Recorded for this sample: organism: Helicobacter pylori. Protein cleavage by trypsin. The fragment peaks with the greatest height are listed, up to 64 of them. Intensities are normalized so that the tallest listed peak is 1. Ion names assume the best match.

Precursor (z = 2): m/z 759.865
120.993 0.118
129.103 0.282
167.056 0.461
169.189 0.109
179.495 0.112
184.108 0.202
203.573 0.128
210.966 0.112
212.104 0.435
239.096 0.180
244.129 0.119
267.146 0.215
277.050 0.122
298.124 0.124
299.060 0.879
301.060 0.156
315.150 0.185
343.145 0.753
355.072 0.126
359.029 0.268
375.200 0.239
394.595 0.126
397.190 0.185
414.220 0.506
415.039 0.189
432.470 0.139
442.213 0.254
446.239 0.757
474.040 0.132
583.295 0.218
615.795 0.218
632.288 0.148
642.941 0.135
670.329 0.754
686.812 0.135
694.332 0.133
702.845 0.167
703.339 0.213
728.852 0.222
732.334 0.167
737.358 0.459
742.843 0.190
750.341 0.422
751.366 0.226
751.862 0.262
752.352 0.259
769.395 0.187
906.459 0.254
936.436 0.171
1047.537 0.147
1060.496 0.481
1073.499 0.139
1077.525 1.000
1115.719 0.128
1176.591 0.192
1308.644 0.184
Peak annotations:
y3: 375.200
y4: 446.239
y5: 583.295
y6: 670.329
y7: 769.395
y8: 906.459
y10: 1077.525
y11: 1176.591
y13(2+): 702.845
b2: 212.104
b3: 343.145
b4: 442.213
b7: 750.341
b9: 936.436
b10: 1073.499
b13(2+): 686.812
y1-18: 129.103
y2-17: 244.129
y10-17: 1060.496
y13-17(2+): 694.332
b7-18: 732.334
a2: 184.108
a3: 315.150
a4: 414.220
Likeliest peptide: (cam)-GPMVGNHVSHANNK
Confidence: highly likely, 90%
Explained intensity: 55%; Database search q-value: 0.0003; Observed mass: 1517.715 Da; Stretches of unproven order: G5-N6